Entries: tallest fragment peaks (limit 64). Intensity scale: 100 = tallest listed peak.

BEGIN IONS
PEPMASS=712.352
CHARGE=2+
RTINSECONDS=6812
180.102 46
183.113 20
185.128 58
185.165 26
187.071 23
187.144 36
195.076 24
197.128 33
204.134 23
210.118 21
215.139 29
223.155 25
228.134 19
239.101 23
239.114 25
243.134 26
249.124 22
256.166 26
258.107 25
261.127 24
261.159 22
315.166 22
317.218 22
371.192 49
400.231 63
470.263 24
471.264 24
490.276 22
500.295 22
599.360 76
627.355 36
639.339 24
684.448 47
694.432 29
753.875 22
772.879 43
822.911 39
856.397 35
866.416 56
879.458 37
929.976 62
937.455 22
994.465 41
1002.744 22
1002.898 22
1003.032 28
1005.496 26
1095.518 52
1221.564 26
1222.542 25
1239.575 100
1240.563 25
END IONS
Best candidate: AIGSTGAFNDW[Oxidation]IR
Probability: 70%
Measured neutral mass: 1422.689 Da
Ions assigned: 185.128 b2 | 490.276 y3 | 866.416 y6 | 937.455 y7 | 994.465 y8 | 1095.518 y9 | 1221.564 y11-H2O | 1222.542 y11-NH3 | 1239.575 y11

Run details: Biological source: Chlorobaculum tepidum TLS. The sample: material: whole cell lysate; time: 40 hours post incubation. The digestion used trypsin. Fragmentation used: HCD.